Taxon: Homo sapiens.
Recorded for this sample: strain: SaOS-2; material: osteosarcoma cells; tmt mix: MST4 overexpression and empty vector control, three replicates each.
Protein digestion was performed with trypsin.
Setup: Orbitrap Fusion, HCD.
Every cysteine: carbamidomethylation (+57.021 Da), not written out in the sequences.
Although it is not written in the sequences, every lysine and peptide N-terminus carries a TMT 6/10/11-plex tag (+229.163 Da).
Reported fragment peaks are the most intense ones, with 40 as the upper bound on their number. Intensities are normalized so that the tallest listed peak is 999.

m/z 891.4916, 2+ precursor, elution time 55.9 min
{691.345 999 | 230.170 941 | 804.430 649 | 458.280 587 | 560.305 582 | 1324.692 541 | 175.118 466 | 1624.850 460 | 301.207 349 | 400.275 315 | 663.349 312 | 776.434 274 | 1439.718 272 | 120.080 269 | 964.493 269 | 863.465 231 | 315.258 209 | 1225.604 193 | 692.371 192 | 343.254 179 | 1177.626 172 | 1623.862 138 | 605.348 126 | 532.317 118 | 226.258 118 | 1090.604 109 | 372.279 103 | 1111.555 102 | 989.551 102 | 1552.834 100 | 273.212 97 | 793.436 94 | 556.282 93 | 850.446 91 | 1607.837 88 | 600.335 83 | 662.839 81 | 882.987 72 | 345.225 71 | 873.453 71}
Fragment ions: 175.118 y1; 345.225 y3; 989.551 y9; 1090.604 y10; 1177.626 y11; 1439.718 y13; 343.254 b1; 458.280 b2; 605.348 b3; 692.371 b4; 793.436 b5; 850.446 b6; 964.493 b7; 1111.555 b8; 1225.604 b9; 1324.692 b10; 1607.837 b13; 315.258 a1; 882.987 prec-17(2+); 120.080 F immonium; 230.170 whole tag
Interpretation: LDFSTGNFNVLAVR 0.99
Mods: only the fixed ones; Bonds covered: 12 of 13; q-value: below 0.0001; Protein: Translocating chain-associated membrane protein 1 (TRAM1, Q15629); Species: Homo sapiens; Observed mass: 1780.969 Da; Order not fixed by the main ion series: A12-V13